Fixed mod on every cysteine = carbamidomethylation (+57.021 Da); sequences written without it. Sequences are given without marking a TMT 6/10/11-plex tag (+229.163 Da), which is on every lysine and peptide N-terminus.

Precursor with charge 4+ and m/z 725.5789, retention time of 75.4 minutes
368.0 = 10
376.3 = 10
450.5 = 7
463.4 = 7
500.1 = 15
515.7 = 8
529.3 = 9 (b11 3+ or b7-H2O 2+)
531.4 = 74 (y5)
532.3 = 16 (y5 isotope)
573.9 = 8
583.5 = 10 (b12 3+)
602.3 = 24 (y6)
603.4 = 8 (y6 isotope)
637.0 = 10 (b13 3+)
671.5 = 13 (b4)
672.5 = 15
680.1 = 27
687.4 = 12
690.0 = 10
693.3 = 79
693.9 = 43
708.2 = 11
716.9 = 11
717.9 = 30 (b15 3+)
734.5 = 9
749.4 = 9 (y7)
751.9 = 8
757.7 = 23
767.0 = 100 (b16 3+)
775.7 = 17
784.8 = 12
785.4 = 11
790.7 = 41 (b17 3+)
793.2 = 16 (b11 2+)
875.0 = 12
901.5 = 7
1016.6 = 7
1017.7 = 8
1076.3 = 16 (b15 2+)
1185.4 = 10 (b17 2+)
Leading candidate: CGSHQEFQHIMYCENFAPGTTR
Estimated confidence: 0.85
Modifications: only the fixed ones | Chemical formula: C121[13C]4H184N35[15N]O38S3 | Monoisotopic mass: 2898.2839 Da | Precursor error: +0.9 ppm | Matched intensity: 50% | Bonds covered: 7 of 21 | Species: Homo sapiens | Order taken from the database: C1-H4, Q5-M11, E14-N15, P18-R22

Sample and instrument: The sample material stems from Homo sapiens. Conditions of this sample: run type: fraction series; strain: Jurkat; material: cells; health: T-cell acute lymphoblastic leukemia cell line; time: 4 hours; tmt channels: vehicle (DMSO) x3, ALV1 1 µM, ALV2 1 µM; fraction: 18. Cleaved with trypsin. Recorded with CID fragmentation (instrument: Orbitrap Fusion Lumos). Low-resolution MS/MS; allow 0.5 m/z on fragment masses.